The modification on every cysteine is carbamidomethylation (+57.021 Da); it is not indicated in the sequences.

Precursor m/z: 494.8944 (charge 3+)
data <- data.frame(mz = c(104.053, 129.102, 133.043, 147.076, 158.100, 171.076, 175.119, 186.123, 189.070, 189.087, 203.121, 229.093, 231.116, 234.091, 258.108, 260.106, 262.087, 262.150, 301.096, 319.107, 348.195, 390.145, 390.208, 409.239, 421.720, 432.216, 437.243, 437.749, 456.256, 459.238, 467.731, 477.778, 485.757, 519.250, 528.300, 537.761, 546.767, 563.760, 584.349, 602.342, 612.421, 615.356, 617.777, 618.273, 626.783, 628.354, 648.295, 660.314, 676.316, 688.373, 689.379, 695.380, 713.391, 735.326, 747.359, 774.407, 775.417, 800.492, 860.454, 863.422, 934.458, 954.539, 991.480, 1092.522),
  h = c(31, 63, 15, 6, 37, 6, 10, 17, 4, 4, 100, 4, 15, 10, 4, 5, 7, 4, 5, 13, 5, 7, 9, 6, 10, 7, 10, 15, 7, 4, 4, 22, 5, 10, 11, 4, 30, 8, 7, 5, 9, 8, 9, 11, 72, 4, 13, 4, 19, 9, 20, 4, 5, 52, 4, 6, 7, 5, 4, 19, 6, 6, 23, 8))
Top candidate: MVCTGAKSEEQSR, confident
Modifications: only the fixed ones; Elemental formula: C57H99N19O23S2; Theoretical neutral mass: 1481.6603 Da; Intensity explained: 60%; Precursor neutral mass: 1481.661 Da
Ion assignments: 104.053 [imm M], 133.043 [imm C(cam)], 175.119 [y1], 203.121 [a2], 231.116 [b2], 234.091 [internal CT-CO], 258.108 [internal EQ], 260.106 [internal VC], 262.087 [internal CT], 262.150 [y2], 301.096 [internal CTG-H2O], 319.107 [internal CTG], 390.145 [internal CTGA], 390.208 [y3], 432.216 [y7(2+)], 467.731 [y8(2+)], 519.250 [y4], 537.761 [y10-H2O(2+)], 546.767 [y10(2+)], 617.777 [y11-H2O(2+)], 618.273 [y11-NH3(2+)], 626.783 [y11(2+)], 648.295 [y5], 676.316 [y12(2+)], 735.326 [y6], 863.422 [y7], 934.458 [y8], 991.480 [y9], 1092.522 [y10]

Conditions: Derived from Homo sapiens. Experimental condition: material: cell lysate; extract: anti-MYC control immunoprecipitation. Mass spectrometer used: Q Exactive.